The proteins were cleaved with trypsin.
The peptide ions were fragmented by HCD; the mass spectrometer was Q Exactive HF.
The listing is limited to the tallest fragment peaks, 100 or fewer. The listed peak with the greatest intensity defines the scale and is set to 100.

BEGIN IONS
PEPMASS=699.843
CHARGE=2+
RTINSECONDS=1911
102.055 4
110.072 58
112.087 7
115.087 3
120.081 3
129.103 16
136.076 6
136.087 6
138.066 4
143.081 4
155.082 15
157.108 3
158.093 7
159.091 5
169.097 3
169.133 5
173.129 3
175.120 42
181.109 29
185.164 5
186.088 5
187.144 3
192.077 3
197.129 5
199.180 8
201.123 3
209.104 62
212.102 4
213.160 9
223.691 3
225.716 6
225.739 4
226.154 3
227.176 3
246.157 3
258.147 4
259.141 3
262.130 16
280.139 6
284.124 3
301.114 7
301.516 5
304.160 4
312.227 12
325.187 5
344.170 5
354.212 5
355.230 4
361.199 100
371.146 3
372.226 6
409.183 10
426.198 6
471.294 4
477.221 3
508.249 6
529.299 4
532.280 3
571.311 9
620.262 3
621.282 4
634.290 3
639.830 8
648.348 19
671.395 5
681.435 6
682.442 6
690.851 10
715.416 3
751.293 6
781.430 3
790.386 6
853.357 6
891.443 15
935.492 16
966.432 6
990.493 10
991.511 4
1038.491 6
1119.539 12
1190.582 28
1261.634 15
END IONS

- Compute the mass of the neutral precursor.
  1397.671 Da, found by subtracting 1.00728 from the m/z and multiplying the difference by 2.

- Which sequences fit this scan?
  HAAEVTGVSADWR (99%)

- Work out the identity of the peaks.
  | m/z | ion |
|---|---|
| 102.055 | immonium E |
| 110.072 | immonium H |
| 112.087 | immonium R-NH3 |
| 115.087 | int(AA-CO) |
| 143.081 | int(AA) |
| 157.108 | y1-H2O+ |
| 158.093 | y1-NH3+ |
| 159.091 | immonium W |
| 173.129 | int(VT-CO) |
| 175.120 | y1+ |
| 181.109 | a2+ |
| 201.123 | int(VT) |
| 209.104 | b2+ |
| 258.147 | int(VTG) |
| 262.130 | b3-H2O+ |
| 280.139 | b3+ |
| 344.170 | y2-NH3+ |
| 361.199 | y2+ |
| 409.183 | b4+ |
| 508.249 | b5+ |
| 634.290 | y5+ |
| 790.386 | y7+ |
| 891.443 | y8+ |
| 990.493 | y9+ |
| 1038.491 | b11+ |
| 1119.539 | y10+ |
| 1190.582 | y11+ |
| 1261.634 | y12+ |

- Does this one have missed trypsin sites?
  Missed cleavages: none.

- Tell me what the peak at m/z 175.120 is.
  The peak at m/z 175.120 belongs to y1+, i.e. the last residue (R), charge 1+.

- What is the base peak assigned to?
  m/z 361.199 = y2+; the last 2 residues (WR), charge 1+.